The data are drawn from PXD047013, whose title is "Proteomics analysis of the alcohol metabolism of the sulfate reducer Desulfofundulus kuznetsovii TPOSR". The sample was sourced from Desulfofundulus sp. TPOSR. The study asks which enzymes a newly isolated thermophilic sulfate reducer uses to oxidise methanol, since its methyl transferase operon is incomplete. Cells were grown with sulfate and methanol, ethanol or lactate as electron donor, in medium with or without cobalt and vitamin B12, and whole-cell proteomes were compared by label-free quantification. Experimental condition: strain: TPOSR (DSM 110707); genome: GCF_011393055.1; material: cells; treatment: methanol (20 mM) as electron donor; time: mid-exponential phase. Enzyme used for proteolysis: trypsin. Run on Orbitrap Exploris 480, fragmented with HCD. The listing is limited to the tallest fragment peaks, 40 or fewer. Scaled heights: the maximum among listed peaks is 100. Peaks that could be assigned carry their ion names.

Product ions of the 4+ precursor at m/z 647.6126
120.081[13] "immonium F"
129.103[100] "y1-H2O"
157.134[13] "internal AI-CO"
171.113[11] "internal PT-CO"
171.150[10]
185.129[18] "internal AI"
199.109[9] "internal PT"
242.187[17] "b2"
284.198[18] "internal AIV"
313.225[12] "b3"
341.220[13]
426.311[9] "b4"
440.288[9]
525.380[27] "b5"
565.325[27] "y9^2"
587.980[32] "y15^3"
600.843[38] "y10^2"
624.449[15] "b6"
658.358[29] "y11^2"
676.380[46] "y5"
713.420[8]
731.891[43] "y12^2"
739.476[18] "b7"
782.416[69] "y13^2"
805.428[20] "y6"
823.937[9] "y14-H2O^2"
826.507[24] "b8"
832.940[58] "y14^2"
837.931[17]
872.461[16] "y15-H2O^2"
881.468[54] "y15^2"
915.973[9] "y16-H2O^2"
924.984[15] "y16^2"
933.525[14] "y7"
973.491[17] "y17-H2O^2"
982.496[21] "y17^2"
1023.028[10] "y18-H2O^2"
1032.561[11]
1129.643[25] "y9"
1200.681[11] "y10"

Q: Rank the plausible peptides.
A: IKAIVVDSPTTFDAPVKEPERFK (prob. 99%)

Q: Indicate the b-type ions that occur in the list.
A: b2, b3, b4, b5, b6, b7 and b8.

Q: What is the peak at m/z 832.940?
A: Ion y14^2 is the peak at m/z 832.940: the last 14 residues (TTFDAPVKEPERFK), charge 2+.

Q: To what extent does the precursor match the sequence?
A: By calculation the m/z is 647.6087, which means an error of +6.0 ppm.

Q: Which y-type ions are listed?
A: y5, y6, y7, y9, y10, y11, y12, y13, y14, y15, y16 and y17.